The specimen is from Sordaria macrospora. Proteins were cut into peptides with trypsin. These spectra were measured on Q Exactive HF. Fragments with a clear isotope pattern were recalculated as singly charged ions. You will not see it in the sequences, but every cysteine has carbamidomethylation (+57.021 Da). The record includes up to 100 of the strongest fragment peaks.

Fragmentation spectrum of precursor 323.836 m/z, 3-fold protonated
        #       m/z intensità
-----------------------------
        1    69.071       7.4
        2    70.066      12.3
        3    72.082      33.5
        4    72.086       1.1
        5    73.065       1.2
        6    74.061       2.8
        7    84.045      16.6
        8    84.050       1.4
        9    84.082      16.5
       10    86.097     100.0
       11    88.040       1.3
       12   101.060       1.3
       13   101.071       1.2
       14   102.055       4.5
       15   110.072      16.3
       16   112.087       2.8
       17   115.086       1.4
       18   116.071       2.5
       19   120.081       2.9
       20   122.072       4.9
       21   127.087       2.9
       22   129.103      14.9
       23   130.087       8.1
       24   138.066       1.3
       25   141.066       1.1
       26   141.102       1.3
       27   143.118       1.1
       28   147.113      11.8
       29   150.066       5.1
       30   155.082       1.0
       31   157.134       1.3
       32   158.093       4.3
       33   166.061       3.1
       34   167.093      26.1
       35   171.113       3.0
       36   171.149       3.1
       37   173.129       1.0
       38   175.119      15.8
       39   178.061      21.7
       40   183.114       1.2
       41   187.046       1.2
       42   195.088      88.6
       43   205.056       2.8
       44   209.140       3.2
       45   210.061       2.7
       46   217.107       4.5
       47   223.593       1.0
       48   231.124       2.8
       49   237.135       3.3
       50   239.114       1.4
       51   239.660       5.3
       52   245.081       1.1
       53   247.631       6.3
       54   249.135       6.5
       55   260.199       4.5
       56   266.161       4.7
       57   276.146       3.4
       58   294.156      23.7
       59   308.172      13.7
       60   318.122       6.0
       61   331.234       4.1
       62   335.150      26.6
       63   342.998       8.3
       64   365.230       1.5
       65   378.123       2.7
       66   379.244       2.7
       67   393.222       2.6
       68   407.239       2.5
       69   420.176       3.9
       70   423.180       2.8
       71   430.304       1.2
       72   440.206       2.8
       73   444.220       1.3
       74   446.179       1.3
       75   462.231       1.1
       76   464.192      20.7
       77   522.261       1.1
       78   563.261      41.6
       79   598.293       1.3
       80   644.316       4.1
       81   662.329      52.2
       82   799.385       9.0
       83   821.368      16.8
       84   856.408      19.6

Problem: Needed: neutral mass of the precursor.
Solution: With 1.00728 as the proton mass, (m/z − 1.00728) × 3 = 968.486 Da.

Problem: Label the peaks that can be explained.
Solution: 72.082 immonium V | 84.045 immonium E-H2O | 86.097 immonium L/I | 102.055 immonium E | 110.072 immonium H | 112.087 immonium R-NH3 | 143.118 a2 | 158.093 y1-NH3 | 167.093 GH-CO internal | 171.113 b2 | 175.119 y1 | 195.088 GH internal | 209.140 HV-CO internal | 223.593 y3-H2O++ | 237.135 HV internal | 294.156 GHV internal | 308.172 b3 | 318.122 y2-NH3 | 335.150 y2 | 379.244 a4 | 393.222 GHVV internal | 407.239 b4 | 446.179 y3-H2O | 464.192 y3 | 563.261 y4 | 644.316 y5-H2O | 662.329 y5 | 799.385 y6 | 856.408 y7

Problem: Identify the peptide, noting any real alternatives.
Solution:
#1 IGHVVECR 99%

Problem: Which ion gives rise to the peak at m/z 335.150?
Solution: The peak at m/z 335.150 is assigned to y2, which represents the last 2 residues (CR), charge 1+.

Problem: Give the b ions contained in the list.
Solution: b2, b3 and b4.